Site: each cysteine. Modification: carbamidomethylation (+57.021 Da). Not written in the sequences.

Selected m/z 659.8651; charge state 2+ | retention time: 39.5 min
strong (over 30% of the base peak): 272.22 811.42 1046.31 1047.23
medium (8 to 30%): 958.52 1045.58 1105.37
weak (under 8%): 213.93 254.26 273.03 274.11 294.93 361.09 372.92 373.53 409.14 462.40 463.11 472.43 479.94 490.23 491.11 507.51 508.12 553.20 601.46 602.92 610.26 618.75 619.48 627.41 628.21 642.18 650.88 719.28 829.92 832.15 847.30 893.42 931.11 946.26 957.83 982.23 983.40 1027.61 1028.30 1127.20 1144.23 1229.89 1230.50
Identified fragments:
y4	472.43
y7 +PLE	811.42
y8 +F	958.52
y9 +M(ox)	1105.37
y9^2+	553.20
y10^2+ +N	610.26
b3 +VNM(ox)	361.09
b4 +F	508.12
b7 +PLE	847.30
b8 +V	946.26
b9 +V	1045.58
precursor-18^2+	650.88
Proposed peptide: VNM(ox)FPLEVVVR, probability 0.99
PTMs: oxidation on M3
Chemical formula: C60H99N15O16S
Bond coverage: 7 of 10
Taxon: Trichococcus patagoniensis
Precursor neutral mass: 1317.716 Da
Stretches of unproven order: P5-E7, V10-R11

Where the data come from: Source organism: Trichococcus patagoniensis. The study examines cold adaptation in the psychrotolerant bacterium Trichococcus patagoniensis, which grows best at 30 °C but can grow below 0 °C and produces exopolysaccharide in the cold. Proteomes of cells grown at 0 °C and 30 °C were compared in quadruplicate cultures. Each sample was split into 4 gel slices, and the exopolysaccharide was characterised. Conditions of this sample: strain: DSM 18806T; material: cells; treatment: growth at 30 °C; extract: French press lysate, in-gel tryptic digest; fraction: gel slice c. Proteins were subjected to digestion with trypsin. Fragment spectra were generated by CID and measured on LTQ Orbitrap. Low-resolution MS/MS; allow 0.5 m/z on fragment masses.